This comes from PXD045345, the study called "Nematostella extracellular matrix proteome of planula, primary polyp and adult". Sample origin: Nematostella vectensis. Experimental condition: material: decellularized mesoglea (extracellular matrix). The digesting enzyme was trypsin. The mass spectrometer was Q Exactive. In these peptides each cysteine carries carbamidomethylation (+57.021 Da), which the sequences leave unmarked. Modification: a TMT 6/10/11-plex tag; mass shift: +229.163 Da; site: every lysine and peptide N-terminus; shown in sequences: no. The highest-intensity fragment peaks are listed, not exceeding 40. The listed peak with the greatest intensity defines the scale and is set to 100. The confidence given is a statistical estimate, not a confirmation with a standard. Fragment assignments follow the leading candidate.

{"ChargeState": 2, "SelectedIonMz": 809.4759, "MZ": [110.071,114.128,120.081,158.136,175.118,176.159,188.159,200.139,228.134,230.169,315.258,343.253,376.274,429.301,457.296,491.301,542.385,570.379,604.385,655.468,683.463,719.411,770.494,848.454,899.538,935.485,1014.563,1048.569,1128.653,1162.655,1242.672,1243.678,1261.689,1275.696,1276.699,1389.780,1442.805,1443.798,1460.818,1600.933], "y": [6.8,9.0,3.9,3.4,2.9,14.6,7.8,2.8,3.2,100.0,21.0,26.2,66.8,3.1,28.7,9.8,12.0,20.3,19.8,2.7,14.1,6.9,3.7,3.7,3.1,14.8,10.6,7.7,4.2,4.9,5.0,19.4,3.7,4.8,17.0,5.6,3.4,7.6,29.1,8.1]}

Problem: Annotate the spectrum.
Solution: {"internal NL-CO": 200.139, "internal NL": 228.134, "cleaved tag": 230.169, "a1": 315.258, "b1": 343.253, "y1": 376.274, "a2": 429.301, "b2": 457.296, "y2": 491.301, "a3": 542.385, "b3": 570.379, "y3": 604.385, "a4": 655.468, "b4": 683.463, "y4": 719.411, "b5": 770.494, "y5": 848.454, "b6": 899.538, "y6": 935.485, "b7": 1014.563, "y7": 1048.569, "b9": 1242.672, "y9": 1275.696}

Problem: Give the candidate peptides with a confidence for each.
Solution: INLLSEDLDK
Chance of being right: 99%

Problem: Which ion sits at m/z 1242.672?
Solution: m/z 1242.672 is labelled b9, which refers to the first 9 residues (INLLSEDLD), charge 1+.

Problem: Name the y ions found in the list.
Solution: y1, y2, y3, y4, y5, y6, y7 and y9.

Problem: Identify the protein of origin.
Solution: Tropomyosin (NEMVEDRAFT_v1g109978, A7S9G3), residues 50 to 59.